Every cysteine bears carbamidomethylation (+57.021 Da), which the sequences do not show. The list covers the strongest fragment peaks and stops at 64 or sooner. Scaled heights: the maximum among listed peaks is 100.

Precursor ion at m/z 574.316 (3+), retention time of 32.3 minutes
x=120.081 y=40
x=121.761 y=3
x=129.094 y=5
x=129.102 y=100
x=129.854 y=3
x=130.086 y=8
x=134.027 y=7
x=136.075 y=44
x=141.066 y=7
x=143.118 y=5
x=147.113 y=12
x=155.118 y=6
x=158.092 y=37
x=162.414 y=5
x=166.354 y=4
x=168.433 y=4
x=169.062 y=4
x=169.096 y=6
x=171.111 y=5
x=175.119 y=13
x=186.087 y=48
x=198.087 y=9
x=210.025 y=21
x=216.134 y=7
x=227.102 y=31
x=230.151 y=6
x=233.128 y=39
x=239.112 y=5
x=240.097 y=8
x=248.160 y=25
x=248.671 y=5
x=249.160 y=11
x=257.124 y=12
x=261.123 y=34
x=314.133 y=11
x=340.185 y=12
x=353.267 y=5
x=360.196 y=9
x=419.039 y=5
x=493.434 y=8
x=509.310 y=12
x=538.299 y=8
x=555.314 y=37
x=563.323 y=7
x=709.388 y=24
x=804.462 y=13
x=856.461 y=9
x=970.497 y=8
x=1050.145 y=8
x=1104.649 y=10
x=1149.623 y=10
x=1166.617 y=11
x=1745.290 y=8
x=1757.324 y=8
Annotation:
mz,ion
129.102,y(1)-H2O
120.081,Imm-F
555.314,b(5)
709.388,y(6)
147.113,y(1)
509.310,y(4)
340.185,int(PEI)
1166.617,y(10)
314.133,int(SPE)
856.461,y(7)
130.086,y(1)-NH3
970.497,y(8)
216.134,b(2)
Matches: {"KSPEIPVNFAEFSKK": "99%"}
Formula: C80H125N19O23 | Theoretical neutral mass: 1719.9196 Da | Share of listed intensity explained: 36% | Protein: High mobility group protein B3 (HMGB3, C0HBT7) | Protein's organism: Salmo salar | Observed mass: 1719.926 Da | Residues whose order the peaks leave open: K1-S2, P3-I5, P6-V7, A10-E11, F12-K14

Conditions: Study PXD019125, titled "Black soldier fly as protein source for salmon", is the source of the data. Source organism: Salmo salar. Experimental condition: material: skin mucus; time: 7 weeks of feeding. The digesting enzyme was trypsin. Spectra were acquired by HCD fragmentation; the instrument was Q Exactive.